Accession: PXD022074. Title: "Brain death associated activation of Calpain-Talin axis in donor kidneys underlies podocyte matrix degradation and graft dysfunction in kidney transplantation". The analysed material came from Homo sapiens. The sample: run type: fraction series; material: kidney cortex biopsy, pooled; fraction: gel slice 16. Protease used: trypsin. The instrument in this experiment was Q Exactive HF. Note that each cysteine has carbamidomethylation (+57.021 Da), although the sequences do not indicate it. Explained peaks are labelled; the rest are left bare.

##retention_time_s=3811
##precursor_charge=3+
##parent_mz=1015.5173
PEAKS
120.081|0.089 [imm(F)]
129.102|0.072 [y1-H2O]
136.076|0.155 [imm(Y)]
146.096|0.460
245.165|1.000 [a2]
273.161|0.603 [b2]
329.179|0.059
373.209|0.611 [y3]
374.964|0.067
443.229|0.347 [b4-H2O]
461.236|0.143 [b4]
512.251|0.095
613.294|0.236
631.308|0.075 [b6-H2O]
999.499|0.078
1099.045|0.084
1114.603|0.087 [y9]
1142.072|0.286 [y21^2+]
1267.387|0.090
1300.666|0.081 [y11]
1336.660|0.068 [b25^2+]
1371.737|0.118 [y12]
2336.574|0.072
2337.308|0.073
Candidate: (+26.02)-VFTSSTISGGYAEYALAADHTVYKLPEK
Conf.: low, 40%
Runners-up: none